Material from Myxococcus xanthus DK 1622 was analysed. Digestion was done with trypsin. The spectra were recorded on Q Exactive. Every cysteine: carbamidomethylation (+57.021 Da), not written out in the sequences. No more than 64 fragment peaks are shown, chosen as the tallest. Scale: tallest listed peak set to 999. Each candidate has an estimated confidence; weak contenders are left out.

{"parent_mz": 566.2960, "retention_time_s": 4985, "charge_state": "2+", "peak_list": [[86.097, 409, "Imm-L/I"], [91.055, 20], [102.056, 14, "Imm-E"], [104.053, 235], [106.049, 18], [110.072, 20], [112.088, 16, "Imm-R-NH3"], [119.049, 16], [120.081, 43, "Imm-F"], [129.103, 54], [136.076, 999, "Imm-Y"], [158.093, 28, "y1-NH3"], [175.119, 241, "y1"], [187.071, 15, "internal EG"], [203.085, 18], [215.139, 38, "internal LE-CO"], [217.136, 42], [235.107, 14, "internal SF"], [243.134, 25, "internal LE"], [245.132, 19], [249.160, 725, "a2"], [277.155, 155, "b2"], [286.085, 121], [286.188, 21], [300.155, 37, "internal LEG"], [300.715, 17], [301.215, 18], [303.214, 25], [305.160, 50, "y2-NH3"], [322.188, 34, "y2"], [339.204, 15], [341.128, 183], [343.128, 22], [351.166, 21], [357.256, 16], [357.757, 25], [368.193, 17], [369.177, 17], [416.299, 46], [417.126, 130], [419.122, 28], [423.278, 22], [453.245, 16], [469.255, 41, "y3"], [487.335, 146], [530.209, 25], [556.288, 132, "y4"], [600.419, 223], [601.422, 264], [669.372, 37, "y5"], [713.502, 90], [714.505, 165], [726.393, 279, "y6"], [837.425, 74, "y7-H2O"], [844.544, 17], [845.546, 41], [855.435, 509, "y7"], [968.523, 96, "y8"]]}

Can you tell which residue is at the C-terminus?
R, that is, arginine.

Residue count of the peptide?
9 residues in total.

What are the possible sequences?
YLEGLSFFR, probability 0.99

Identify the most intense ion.
The ion Imm-Y gives the peak at m/z 136.076; it corresponds to the immonium ion of tyrosine.

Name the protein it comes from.
Tetratricopeptide repeat protein (MXAN_2541, Q1D9B3), residues 305 to 313.